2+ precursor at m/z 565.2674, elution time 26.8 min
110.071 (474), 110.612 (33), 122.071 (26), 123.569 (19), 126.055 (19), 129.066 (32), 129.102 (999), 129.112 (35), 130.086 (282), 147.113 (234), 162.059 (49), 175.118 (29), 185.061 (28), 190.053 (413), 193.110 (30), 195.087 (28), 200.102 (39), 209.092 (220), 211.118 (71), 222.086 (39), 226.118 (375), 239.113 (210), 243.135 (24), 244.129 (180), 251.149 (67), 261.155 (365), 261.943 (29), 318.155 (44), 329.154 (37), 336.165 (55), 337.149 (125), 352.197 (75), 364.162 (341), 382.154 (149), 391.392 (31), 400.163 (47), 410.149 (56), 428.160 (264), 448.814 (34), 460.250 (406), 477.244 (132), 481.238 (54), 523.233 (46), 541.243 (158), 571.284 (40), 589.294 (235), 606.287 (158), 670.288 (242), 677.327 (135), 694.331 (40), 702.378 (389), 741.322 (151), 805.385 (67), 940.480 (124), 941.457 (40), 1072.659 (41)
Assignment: [Acetyl]-M[Oxidation]THLEAQNK (0.99)
PTMs: acetylation on the N-terminus and oxidation on M1
Formula: C46H76N14O17S
Calculated mass: 1128.5234 Da
Share of listed intensity explained: 81%
Order taken from the database: T2-H3
Explained peaks:
m/z 147.11: y1
m/z 261.16: y2
m/z 460.25: y4
m/z 589.29: y5
m/z 702.38: y6
m/z 940.48: y8
m/z 190.05: b1
m/z 428.16: b3
m/z 541.24: b4
m/z 670.29: b5
m/z 741.32: b6
m/z 129.10: y1-18
m/z 130.09: y1-17
m/z 244.13: y2-17
m/z 571.28: y5-18
m/z 364.16: b3-64
m/z 410.15: b3-18
m/z 477.24: b4-64
m/z 523.23: b4-18
m/z 606.29: b5-64
m/z 677.33: b6-64
m/z 805.39: b7-64
m/z 162.06: a1
m/z 400.16: a3
m/z 200.10: internal AQ
m/z 211.12: internal TH-28
m/z 239.11: internal TH
m/z 243.14: internal LE
m/z 251.15: internal HL
m/z 352.20: internal THL
m/z 481.24: internal THLE
m/z 110.07: Imm-H

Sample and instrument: Sample species: Homo sapiens. Fragmentation = HCD.